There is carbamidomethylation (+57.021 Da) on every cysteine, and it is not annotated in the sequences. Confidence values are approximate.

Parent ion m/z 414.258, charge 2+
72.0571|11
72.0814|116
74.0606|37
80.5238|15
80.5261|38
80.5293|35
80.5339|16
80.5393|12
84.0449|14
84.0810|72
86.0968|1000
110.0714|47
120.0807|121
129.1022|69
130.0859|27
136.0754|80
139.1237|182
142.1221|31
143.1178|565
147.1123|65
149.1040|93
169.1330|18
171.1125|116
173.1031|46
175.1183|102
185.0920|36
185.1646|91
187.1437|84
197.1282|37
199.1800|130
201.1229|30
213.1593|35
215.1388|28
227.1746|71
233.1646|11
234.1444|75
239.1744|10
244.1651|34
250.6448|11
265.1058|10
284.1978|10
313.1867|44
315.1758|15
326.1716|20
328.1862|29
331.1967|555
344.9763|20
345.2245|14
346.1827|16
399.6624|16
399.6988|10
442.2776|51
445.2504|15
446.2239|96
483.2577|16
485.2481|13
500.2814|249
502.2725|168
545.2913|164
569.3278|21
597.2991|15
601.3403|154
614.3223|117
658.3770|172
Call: LLVGVGNR (secure, 98%)
Mods: none
Intensity explained: 33%
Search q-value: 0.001
Measured neutral mass: 826.501 Da
Fragment annotation: {"72.08": "imm V", "86.10": "imm L/I", "175.12": "y1", "199.18": "a2", "227.17": "b2", "313.19": "internal VGVG", "346.18": "y3", "445.25": "y4", "485.25": "y5-NH3", "502.27": "y5", "601.34": "y6"}
Probably co-isolated: GILVDPSK [z=2] - y1 147.11, b2 171.11, y2 234.14, b3 284.20, y3 331.20, y4 446.22, y5 545.29, y6 658.38

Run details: The origin of the sample is Schistosoma mansoni. Experimental condition: material: esophageal fragment of adult worm; time: adult, 45 days after mouse infection. The digestion used trypsin. Tandem mass spectra were obtained on Q Exactive HF.